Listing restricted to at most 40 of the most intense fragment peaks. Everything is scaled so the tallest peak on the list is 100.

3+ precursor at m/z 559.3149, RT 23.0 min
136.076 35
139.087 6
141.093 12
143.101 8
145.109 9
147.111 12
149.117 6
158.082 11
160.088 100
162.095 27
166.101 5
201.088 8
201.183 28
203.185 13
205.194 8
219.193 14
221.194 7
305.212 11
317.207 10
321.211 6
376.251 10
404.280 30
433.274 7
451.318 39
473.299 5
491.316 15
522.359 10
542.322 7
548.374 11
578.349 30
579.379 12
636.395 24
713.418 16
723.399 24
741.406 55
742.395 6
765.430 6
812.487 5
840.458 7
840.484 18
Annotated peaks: y1 +K(itraq8) = 451.318 | y2 +A = 522.359 | y3 +G = 579.379 | y4 +G = 636.395 | y5 +E = 765.430 | b1 +(itraq8)-V = 404.280 | b2 +S = 491.316 | b3 +S = 578.349 | b4 +Y = 741.406 | b5 +V = 840.484 | b2-H2O = 473.299 | b4-H2O = 723.399 | a4 = 713.418 | a5 = 812.487 | internal AE = 201.088 | imm Y = 136.076 | cleaved tag = 305.212
What it could be:
1. (itraq8)-VSSYVAEGGAK(itraq8) | 99%
Mods: an iTRAQ 8-plex tag on the N-terminus and an iTRAQ 8-plex tag on K11; Calculated mass: 1674.9402 Da; Explained intensity: 51%; Bond coverage: 10 of 10; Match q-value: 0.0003; Order taken from the database: none

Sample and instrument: The biological source of the sample is Mus musculus. For digestion, trypsin was used. For these measurements the instrument was TripleTOF 5600.